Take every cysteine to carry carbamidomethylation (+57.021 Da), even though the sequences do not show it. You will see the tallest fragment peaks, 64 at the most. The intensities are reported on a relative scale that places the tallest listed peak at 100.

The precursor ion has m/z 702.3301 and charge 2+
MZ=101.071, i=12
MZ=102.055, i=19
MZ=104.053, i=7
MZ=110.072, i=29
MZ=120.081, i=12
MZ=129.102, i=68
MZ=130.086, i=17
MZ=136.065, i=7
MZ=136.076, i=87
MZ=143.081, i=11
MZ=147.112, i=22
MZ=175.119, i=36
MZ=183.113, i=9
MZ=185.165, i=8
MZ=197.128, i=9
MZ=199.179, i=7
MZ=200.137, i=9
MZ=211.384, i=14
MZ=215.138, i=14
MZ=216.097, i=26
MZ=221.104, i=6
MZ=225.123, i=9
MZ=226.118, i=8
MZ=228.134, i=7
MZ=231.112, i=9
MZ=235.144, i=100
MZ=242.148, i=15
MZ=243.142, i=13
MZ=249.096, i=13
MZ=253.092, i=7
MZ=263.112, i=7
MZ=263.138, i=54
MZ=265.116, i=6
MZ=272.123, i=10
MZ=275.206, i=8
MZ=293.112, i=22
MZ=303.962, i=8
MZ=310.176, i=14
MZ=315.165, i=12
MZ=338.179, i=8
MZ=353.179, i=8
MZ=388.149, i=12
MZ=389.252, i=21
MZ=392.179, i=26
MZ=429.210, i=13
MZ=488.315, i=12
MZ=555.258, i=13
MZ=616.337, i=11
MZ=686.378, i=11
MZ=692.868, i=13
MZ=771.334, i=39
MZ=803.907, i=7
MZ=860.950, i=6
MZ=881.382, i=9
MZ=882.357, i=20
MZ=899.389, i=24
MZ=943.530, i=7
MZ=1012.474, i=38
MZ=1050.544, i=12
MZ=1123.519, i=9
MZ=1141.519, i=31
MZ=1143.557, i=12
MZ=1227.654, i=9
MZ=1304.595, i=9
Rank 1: VYELQSENMYK
How sure: 0.99
Calculated monoisotopic mass: 1402.6439 Da | Precursor mass error: +1.3 ppm | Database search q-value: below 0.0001 | Neutral mass: 1402.646 Da | Order not fixed by the main ion series: S6-E7, N8-M9
Explained peaks:
101.071 → imm. Q
102.055 → imm. E
104.053 → imm. M
129.102 → y1-H2O
130.086 → y1-NH3
136.076 → imm. Y
147.112 → y1
216.097 → QS internal
235.144 → a2
242.148 → LQ internal
263.138 → b2
265.116 → YE-CO internal
293.112 → YE internal
310.176 → y2
392.179 → b3
555.258 → y4
771.334 → y6
881.382 → y7-H2O
882.357 → y7-NH3
899.389 → y7
1012.474 → y8
1123.519 → y9-H2O
1141.519 → y9
1304.595 → y10

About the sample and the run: Biological source: Mus musculus. Enzyme used for proteolysis: trypsin. For these measurements the instrument was Q Exactive HF and fragmentation was done by HCD.